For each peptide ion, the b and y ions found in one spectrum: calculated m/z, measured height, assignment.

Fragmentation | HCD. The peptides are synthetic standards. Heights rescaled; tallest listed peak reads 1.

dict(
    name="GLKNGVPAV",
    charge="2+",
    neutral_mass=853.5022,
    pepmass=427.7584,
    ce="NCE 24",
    ions=[(737.4304, 0.25, "b8"), (684.4039, 0.13, "y7"), (666.3933, 0.02, "b7"), (569.3406, 0.71, "b6"), (470.2722, 0.02, "b5"), (413.2507, 0.03, "b4"), (369.2189, 0.06, "b8++"), (333.7003, 0.22, "b7++"), (299.2078, 0.02, "b3"), (286.1761, 1.00, "y3"), (285.1739, 0.02, "b6++"), (189.1234, 0.04, "y2"), (171.1128, 0.03, "b2"), (118.0863, 0.18, "y1")]
)

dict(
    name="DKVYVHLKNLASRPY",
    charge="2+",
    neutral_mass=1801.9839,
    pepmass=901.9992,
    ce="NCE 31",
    ions=[(1559.8693, 0.04, "y13"), (1460.8009, 0.22, "y12"), (1297.7375, 0.32, "y11"), (1281.7313, 0.04, "b11"), (1210.6942, 0.04, "b10"), (1198.6691, 1.00, "y10"), (1097.6102, 0.02, "b9"), (1061.6102, 0.57, "y9"), (983.5673, 0.06, "b8"), (948.5261, 0.64, "y8"), (855.4723, 0.23, "b7"), (844.4858, 0.27, "y14++"), (820.4312, 0.37, "y7"), (811.4623, 0.03, "b14++"), (780.4383, 0.27, "y13++"), (762.9359, 0.27, "b13++"), (742.3882, 0.24, "b6"), (730.9041, 0.43, "y12++"), (706.3882, 0.12, "y6"), (649.3724, 0.13, "y11++"), (641.3693, 0.03, "b11++"), (605.3293, 0.21, "b5"), (599.8382, 0.28, "y10++"), (593.3042, 0.15, "y5"), (522.2671, 0.09, "y4"), (506.2609, 0.26, "b4"), (435.2350, 0.06, "y3"), (343.1976, 0.25, "b3"), (279.1339, 0.12, "y2"), (244.1292, 0.22, "b2")]
)

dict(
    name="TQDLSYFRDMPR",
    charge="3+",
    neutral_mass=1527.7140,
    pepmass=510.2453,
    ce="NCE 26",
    ions=[(714.3405, 0.12, "y11++"), (650.3112, 1.00, "y10++"), (592.7977, 0.19, "y9++"), (536.2557, 0.13, "y8++"), (492.7396, 0.04, "y7++"), (411.2080, 0.02, "y6++"), (403.2122, 0.06, "y3"), (345.1405, 0.03, "b3"), (230.1135, 0.12, "b2")]
)

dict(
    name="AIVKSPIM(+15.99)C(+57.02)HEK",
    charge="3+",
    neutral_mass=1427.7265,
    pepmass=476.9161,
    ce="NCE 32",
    ions=[(1145.5442, 0.04, "y9"), (1017.4492, 0.70, "y8"), (930.4172, 0.60, "y7"), (833.3644, 0.08, "y6"), (720.2803, 0.46, "y5"), (709.4607, 0.05, "b7"), (679.3520, 0.08, "y11++"), (641.8177, 0.01, "b11++"), (622.8099, 0.81, "y10++"), (596.3766, 0.15, "b6"), (577.2964, 0.01, "b10++"), (573.2758, 0.88, "y9++"), (509.2282, 0.69, "y8++"), (499.3239, 0.20, "b5"), (465.7122, 0.48, "y7++"), (417.1859, 0.03, "y6++"), (413.2143, 0.19, "y3"), (412.2918, 0.03, "b4"), (360.6438, 0.05, "y5++"), (298.6920, 0.09, "b6++"), (287.1261, 0.02, "y4++"), (284.1969, 0.05, "b3"), (276.1554, 0.15, "y2"), (207.1108, 0.08, "y3++"), (185.1284, 1.00, "b2"), (147.1128, 0.16, "y1")]
)

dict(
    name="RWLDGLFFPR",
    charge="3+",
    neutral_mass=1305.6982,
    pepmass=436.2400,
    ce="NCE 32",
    ions=[(888.4727, 0.05, "b7"), (741.4042, 0.36, "b6"), (736.4141, 0.07, "y6"), (679.3926, 0.05, "y5"), (628.3202, 0.88, "b5"), (571.2987, 0.35, "b4"), (566.3085, 1.00, "y4"), (456.2718, 0.07, "b3"), (419.2401, 0.54, "y3"), (343.1877, 0.04, "b2"), (283.6579, 0.06, "y4++"), (272.1717, 0.63, "y2"), (210.1237, 0.04, "y3++"), (175.1190, 0.31, "y1")]
)